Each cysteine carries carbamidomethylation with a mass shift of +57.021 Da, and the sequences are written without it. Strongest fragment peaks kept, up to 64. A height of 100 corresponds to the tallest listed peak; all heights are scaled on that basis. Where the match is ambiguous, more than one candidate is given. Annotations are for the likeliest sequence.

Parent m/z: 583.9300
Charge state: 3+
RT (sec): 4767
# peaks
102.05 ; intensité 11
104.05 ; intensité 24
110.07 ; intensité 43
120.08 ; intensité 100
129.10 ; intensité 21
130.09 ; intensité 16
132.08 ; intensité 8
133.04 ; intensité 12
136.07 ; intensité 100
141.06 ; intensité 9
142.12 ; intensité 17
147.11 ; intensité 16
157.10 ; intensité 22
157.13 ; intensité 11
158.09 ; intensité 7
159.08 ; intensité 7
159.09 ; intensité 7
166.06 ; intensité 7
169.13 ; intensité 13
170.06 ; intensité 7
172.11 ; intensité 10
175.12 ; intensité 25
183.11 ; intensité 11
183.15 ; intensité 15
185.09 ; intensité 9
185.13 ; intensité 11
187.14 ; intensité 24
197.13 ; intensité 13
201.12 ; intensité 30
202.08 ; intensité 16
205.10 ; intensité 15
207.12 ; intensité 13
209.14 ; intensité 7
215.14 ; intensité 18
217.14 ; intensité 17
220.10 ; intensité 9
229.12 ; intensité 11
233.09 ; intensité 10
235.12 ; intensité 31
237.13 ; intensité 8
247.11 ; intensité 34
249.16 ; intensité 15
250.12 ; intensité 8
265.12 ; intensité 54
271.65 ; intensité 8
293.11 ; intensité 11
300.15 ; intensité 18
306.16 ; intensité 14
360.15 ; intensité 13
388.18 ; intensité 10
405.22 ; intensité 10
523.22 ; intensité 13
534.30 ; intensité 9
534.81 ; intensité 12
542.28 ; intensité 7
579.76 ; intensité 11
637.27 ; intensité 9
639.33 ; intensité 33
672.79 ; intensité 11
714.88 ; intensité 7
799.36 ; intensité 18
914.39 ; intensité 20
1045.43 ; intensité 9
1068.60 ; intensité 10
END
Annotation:
| m/z | ion |
|---|---|
| 102.05 | a(1) |
| 104.05 | Imm-M |
| 110.07 | Imm-H |
| 133.04 | Imm-C(cam) |
| 136.07 | Imm-Y |
| 158.09 | y(1)-NH3 |
| 175.12 | y(1) |
| 265.12 | a(2) |
| 271.65 | y(4)²⁺ |
| 293.11 | b(2) |
| 300.15 | int(LAD) |
| 306.16 | y(2) |
| 360.15 | int(DLM) |
| 388.18 | b(3)-H2O |
| 405.22 | y(3) |
| 523.22 | y(8)²⁺ |
| 542.28 | y(4) |
| 579.76 | y(9)²⁺ |
| 637.27 | y(10)²⁺ |
| 639.33 | y(5) |
| 672.79 | y(11)²⁺ |
| 799.36 | y(6) |
| 914.39 | y(7) |
| 1045.43 | y(8) |
Suggested sequence: EYLADLMDCPHVMR - very high
Modified residues: only the fixed ones
Elemental formula: C74H116N20O23S3
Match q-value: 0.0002
Protein: BMA-EFTU-2 (bma-eftu-2, A0A1U7F448)
Location: 121-134
Stretches of unproven order: E1-Y2

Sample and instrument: Sample: Brugia malayi. Recorded for this sample: material: microfilariae; time: microfilariae; treatment: PNGase F deglycosylation in 18O water; extract: total tryptic peptides (no enrichment). Digestion was done with trypsin. These are HCD spectra acquired on Q Exactive.